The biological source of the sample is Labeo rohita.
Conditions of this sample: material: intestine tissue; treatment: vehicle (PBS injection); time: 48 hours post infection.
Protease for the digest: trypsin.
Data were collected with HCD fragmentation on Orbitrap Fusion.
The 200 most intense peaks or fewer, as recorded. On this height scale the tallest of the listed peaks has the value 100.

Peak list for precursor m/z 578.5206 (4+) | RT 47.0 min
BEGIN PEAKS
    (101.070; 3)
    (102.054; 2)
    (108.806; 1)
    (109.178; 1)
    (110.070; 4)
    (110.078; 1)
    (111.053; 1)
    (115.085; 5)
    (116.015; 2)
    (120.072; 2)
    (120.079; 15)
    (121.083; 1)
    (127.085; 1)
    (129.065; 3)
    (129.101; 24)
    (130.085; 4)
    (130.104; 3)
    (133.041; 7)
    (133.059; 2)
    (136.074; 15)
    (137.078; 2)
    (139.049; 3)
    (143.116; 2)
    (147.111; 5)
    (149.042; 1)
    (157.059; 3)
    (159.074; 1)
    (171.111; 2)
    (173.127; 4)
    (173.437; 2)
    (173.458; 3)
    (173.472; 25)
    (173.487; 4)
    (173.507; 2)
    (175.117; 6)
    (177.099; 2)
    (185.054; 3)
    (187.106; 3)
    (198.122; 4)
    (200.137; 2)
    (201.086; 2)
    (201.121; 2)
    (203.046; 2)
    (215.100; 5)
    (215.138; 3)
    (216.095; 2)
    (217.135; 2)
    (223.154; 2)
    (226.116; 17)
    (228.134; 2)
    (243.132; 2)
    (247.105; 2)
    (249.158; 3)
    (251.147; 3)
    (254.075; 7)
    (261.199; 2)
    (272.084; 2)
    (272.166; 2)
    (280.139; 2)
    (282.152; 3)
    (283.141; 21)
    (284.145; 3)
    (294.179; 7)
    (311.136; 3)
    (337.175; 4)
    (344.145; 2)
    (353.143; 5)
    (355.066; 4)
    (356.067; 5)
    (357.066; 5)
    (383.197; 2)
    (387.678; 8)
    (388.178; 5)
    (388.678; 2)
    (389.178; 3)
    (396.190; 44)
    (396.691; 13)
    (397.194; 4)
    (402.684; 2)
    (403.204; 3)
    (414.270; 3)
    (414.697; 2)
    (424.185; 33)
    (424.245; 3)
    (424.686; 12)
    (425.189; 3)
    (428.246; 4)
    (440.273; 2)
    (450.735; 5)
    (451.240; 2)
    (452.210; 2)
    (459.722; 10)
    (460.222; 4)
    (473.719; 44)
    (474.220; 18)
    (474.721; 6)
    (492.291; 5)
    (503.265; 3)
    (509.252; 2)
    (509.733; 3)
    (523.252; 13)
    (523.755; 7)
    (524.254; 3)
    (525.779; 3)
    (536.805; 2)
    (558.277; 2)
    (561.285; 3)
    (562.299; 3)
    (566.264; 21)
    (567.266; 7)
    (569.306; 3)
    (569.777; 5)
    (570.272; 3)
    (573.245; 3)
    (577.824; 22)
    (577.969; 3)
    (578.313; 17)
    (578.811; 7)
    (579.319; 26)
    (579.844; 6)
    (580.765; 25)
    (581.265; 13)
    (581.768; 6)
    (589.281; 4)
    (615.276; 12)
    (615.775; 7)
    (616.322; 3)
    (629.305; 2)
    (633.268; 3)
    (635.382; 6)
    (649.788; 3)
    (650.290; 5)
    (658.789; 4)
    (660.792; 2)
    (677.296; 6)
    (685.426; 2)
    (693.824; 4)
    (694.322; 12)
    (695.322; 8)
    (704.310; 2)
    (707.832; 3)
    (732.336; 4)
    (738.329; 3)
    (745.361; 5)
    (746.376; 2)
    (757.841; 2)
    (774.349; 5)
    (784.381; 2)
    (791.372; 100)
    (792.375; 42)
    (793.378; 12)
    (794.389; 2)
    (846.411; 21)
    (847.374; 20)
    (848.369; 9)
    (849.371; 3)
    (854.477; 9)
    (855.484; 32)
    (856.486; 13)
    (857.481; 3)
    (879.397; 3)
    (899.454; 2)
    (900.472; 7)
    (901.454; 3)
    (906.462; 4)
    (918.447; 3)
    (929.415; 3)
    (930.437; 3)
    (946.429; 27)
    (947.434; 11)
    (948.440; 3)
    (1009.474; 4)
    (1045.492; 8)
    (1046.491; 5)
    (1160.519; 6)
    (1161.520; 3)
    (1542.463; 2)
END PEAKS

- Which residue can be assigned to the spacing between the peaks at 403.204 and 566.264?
  Observed 163.060, residue mass 163.063, matched to tyrosine (Y).

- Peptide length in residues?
  The peptide has 20 residues.

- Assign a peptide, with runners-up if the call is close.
  AAHTHDVDVVDC(+57.02)SIPQYNNR (confidence 99%)

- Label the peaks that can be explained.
  y1 175.117; y3 403.204; y4 566.264; y5 694.322; y6 791.372; y6++ 396.190; b3 280.139; b6 633.268; b7 732.336; b8++ 424.185; b9 946.429; b9++ 473.719; b10 1045.492; b10++ 523.252; b11 1160.519; b11++ 580.765; y5-NH3 677.296; y6-NH3 774.349; y6-NH3++ 387.678; a2 115.085; int(SI-CO) 173.127; int(DV-CO) 187.106; int(PQ-CO) 198.122; int(SI) 201.121; int(DV) 215.100; int(PQ) 226.116; int(PQY) 389.178; Q immonium 101.070; H immonium 110.070; C(cam) immonium 133.041; Y immonium 136.074; Y immonium iso1 137.078; y6-NH3++ iso1 388.178; y6-NH3++ iso2 388.678; y6++ iso1 396.691; y6++ iso2 397.194; b8++ iso1 424.686; b8++ iso2 425.189; b9++ iso1 474.220; b9++ iso2 474.721; b10++ iso1 523.755; b10++ iso2 524.254; y4 iso1 567.266; b11++ iso1 581.265; b11++ iso2 581.768; y5 iso1 695.322; y6 iso1 792.375; y6 iso2 793.378; b9 iso1 947.434; b9 iso2 948.440; b10 iso1 1046.491; b11 iso1 1161.520

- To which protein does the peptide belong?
  Cytochrome c oxidase subunit 4 (H4Q32_020057, A0ABQ8LGK2), residues 27 to 46.

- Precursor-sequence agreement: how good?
  Theoretical m/z 578.5185; mass error +3.7 ppm.

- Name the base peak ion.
  At m/z 791.372 the ion is y6, which denotes the last 6 residues (PQYNNR), charge 1+.

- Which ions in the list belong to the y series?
  y1, y3, y4, y5 and y6.